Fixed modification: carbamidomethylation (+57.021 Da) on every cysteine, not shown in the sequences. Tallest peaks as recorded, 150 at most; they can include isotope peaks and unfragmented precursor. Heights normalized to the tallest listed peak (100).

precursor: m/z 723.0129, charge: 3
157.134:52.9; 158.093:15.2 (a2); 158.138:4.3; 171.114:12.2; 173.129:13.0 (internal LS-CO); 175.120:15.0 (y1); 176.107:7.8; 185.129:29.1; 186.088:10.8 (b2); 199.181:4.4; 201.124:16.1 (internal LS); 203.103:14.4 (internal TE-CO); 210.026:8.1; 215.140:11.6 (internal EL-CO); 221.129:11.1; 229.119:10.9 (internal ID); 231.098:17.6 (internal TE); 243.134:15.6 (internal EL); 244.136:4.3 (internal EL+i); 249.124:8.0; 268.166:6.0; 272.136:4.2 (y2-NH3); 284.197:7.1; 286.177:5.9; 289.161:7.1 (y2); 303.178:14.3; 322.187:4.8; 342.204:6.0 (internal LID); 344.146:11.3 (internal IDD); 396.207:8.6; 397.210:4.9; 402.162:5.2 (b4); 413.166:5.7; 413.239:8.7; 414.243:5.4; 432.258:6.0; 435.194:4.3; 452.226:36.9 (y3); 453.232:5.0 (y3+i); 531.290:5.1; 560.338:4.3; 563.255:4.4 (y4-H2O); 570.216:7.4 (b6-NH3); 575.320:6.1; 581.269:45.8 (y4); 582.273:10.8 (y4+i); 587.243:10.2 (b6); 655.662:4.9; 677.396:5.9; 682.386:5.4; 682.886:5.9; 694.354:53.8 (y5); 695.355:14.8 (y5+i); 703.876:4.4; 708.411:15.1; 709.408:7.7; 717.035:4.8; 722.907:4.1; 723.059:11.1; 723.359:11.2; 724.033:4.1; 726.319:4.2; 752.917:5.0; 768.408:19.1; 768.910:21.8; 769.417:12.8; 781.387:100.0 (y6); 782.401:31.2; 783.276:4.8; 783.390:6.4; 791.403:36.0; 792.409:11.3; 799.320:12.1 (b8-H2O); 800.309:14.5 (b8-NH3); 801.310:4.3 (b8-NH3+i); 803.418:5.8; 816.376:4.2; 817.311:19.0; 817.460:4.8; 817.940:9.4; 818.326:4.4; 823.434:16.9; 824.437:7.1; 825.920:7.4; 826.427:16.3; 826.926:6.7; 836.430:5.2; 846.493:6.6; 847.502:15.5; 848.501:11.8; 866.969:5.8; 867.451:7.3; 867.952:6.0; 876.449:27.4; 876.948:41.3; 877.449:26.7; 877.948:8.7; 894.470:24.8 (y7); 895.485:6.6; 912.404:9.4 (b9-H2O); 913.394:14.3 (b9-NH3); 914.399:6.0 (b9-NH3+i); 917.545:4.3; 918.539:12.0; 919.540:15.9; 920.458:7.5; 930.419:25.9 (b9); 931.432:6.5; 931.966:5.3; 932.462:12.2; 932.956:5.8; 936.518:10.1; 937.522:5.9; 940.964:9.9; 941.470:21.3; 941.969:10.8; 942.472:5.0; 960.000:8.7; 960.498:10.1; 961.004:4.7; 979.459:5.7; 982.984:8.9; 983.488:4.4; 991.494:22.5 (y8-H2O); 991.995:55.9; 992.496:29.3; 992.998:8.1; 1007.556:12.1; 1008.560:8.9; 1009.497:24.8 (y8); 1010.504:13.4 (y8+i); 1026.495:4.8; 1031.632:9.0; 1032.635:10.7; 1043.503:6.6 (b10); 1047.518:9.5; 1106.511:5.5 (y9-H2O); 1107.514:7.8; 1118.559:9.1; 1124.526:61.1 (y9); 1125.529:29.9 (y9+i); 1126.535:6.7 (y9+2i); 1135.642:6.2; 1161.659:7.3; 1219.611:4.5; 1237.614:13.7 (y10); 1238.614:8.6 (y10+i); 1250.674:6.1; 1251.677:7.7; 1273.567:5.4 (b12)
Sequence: NATDNATELIDDLSLEYNR [very high, 99%]
Error: +4.2 ppm | Explained intensity: 41% | Bond coverage: 13 of 18 | Protein: ATP synthase gamma chain (atpG, Q99SF4) | Protein positions: 249-267 | Organism: Staphylococcus aureus | Residues the ladder does not order: N1-A2, T3-D4, N5-A6, T7-L9
Probably co-isolated: ALTETDGDIDKAIDYLREK (3+, m/z 722.70): b2 at 185.129; b3 at 286.177; y3 at 432.258; y5 at 708.411; y6 at 823.434; y7 at 936.518; y8 at 1007.556; y10 at 1250.674

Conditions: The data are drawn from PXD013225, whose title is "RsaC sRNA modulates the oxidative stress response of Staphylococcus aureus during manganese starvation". Sample source (organism): Staphylococcus aureus. The study examines how the atypical small RNA RsaC of Staphylococcus aureus controls the oxidative stress response, manganese import and nutritional immunity. Label-free proteomics compared cytoplasmic proteins of tested strains grown for 6 h in BHI or in manganese-depleted (chelex-treated) BHI with or without added MnCl2. Sample details: material: cytoplasmic proteins; method: label-free nanoLC-MS/MS. The enzyme used for digestion was trypsin.